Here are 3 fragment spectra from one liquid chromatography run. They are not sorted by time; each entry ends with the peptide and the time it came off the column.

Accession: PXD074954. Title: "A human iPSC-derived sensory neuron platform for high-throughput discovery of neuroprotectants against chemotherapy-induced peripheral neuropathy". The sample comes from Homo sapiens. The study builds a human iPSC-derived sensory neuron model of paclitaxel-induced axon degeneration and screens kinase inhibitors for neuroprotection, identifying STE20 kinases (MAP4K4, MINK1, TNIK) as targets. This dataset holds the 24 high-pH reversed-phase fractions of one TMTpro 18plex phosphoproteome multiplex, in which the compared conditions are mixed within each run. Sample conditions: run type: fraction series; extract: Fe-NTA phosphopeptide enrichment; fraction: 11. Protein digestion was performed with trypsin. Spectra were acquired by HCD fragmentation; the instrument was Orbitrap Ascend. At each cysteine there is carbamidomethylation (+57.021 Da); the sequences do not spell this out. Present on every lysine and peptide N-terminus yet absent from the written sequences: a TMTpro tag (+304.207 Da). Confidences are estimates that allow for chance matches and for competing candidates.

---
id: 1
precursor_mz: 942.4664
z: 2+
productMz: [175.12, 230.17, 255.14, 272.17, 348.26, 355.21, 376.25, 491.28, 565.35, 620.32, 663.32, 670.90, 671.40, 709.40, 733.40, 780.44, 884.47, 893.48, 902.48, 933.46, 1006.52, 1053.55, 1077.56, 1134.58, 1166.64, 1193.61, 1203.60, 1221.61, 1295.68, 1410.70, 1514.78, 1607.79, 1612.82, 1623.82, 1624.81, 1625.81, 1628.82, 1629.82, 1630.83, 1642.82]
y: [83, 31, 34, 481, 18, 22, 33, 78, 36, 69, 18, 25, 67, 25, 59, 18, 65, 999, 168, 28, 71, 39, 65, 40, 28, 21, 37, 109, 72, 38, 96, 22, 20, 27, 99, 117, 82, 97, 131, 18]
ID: ADEICIAGSPLT[+79.9663]PR
Chance of being right: 99%
Other candidates: none found
Peak annotations:
* 175.12 = y1
* 272.17 = y2
* 663.32 = y5
* 376.25 = b1
* 491.28 = b2
* 620.32 = b3
* 733.40 = b4
* 1006.52 = b6
* 1077.56 = b7
* 1134.58 = b8
* 1221.61 = b9
* 255.14 = y2-NH3
* 355.21 = y3-H3PO4
* 565.35 = y5-H3PO4
* 709.40 = y7-H3PO4
* 780.44 = y8-H3PO4
* 1053.55 = y10-H3PO4
* 1166.64 = y11-H3PO4
* 1295.68 = y12-H3PO4
* 1410.70 = y13-H3PO4
* 1203.60 = b9-H2O
* 1514.78 = b12-H3PO4
* 348.26 = a1
* 1193.61 = a9
* 893.48 = parent-H3PO4++
* 933.46 = parent-H2O++
tR = 52.1 min

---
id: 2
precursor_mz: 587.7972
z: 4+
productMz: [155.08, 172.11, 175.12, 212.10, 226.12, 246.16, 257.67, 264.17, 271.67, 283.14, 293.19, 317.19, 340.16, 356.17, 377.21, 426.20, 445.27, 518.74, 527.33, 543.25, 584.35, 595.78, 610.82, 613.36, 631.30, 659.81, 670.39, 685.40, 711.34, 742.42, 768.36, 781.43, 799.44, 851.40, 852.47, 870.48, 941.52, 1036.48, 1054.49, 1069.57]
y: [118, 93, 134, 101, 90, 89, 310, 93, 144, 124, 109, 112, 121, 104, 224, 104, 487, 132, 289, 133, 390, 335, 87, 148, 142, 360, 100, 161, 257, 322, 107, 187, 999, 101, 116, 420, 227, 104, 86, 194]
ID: AS[+79.9663]PAGTAGGPGAGAAAGGTGPLAAR
Chance of being right: 99%
Other candidates: none found
Peak annotations:
* 175.12 = y1
* 246.16 = y2
* 317.19 = y3
* 527.33 = y5
* 264.17 = y5++
* 584.35 = y6
* 685.40 = y7
* 742.42 = y8
* 799.44 = y9
* 870.48 = y10
* 941.52 = y11
* 1069.57 = y13
* 543.25 = b2
* 711.34 = b4
* 768.36 = b5
* 1054.49 = b9
* 781.43 = y9-H2O
* 852.47 = y10-H2O
* 445.27 = b2-H3PO4
* 613.36 = b4-H3PO4
* 670.39 = b5-H3PO4
* 851.40 = b6-H2O
* 1036.48 = b9-H2O
* 155.08 = GP internal
* 212.10 = GGP internal
* 226.12 = PAG internal
* 283.14 = AGGP internal
tR = 40.0 min

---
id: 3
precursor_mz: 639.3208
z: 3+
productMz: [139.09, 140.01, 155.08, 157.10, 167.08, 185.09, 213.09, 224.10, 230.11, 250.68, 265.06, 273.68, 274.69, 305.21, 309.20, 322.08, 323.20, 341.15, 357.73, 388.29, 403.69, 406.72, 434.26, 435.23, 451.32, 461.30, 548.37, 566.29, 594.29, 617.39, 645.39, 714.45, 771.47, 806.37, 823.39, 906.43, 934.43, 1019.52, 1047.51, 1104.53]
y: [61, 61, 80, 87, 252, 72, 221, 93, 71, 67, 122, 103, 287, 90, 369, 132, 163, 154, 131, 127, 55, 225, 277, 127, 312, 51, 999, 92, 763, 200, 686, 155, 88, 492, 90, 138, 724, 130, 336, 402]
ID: ECPDQLGPS[+79.9663]PK
Chance of being right: 99%
Other candidates: none found
Peak annotations:
* 451.32 = y1
* 548.37 = y2
* 274.69 = y2++
* 406.72 = y4++
* 435.23 = y5++
* 434.26 = b1
* 594.29 = b2
* 806.37 = b4
* 934.43 = b5
* 1047.51 = b6
* 1104.53 = b7
* 617.39 = y3-H3PO4
* 309.20 = y3-H3PO4++
* 714.45 = y4-H3PO4
* 357.73 = y4-H3PO4++
* 771.47 = y5-H3PO4
* 566.29 = a2
* 906.43 = a5
* 1019.52 = a6
* 155.08 = GP internal
* 185.09 = PD-CO internal
* 213.09 = PD internal
* 265.06 = PS[+79.9663] internal
* 322.08 = GPS[+79.9663] internal
* 341.15 = PDQ internal
* 305.21 = cleaved tag
tR = 40.2 min